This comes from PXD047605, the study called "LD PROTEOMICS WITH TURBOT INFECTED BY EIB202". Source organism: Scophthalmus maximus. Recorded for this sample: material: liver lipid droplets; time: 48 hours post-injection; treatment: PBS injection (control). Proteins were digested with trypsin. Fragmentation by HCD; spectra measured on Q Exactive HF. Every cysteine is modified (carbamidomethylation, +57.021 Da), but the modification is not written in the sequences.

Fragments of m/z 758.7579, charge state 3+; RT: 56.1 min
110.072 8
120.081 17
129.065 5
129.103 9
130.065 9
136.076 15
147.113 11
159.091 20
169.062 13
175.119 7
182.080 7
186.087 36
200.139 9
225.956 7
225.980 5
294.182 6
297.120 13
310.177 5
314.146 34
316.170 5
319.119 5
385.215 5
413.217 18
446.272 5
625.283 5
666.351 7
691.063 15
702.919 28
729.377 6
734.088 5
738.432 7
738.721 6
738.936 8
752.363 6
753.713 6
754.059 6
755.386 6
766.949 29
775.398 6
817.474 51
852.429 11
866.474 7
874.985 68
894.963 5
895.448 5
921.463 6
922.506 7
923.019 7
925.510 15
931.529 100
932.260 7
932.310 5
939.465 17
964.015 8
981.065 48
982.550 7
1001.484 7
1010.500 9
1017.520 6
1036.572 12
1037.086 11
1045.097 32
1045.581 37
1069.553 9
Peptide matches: {"GQQVLDTGAPIRIPVGPETLGR": "99%"}
Modified residues: none; Molecular formula: C99H168N30O31; Calculated monoisotopic mass: 2273.2492 Da; Matched intensity: 61%; Bonds covered: 11 of 21; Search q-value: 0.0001; Precursor neutral mass: 2273.252 Da
Peak labels:
110.072 8 n/a
120.081 17 n/a
129.065 5 internal GA
129.103 9 n/a
130.065 9 n/a
136.076 15 n/a
147.113 11 n/a
159.091 20 n/a
169.062 13 b2-NH3
175.119 7 y1
182.080 7 n/a
186.087 36 b2
200.139 9 n/a
225.956 7 n/a
225.980 5 n/a
294.182 6 n/a
297.120 13 b3-NH3
310.177 5 n/a
314.146 34 b3
316.170 5 n/a
319.119 5 n/a
385.215 5 n/a
413.217 18 b4
446.272 5 y4
625.283 5 n/a
666.351 7 n/a
691.063 15 n/a
702.919 28 y13^2
729.377 6 n/a
734.088 5 n/a
738.432 7 y14^2
738.721 6 n/a
738.936 8 y14^2+i
752.363 6 n/a
753.713 6 n/a
754.059 6 n/a
755.386 6 n/a
766.949 29 y15^2
775.398 6 n/a
817.474 51 y16^2
852.429 11 b9-H2O
866.474 7 y17-NH3^2
874.985 68 y17^2
894.963 5 n/a
895.448 5 n/a
921.463 6 n/a
922.506 7 n/a
923.019 7 y18-NH3^2
925.510 15 y9
931.529 100 y18^2
932.260 7 n/a
932.310 5 n/a
939.465 17 n/a
964.015 8 n/a
981.065 48 y19^2
982.550 7 n/a
1001.484 7 n/a
1010.500 9 n/a
1017.520 6 n/a
1036.572 12 y20-NH3^2
1037.086 11 n/a
1045.097 32 y20^2
1045.581 37 n/a
1069.553 9 n/a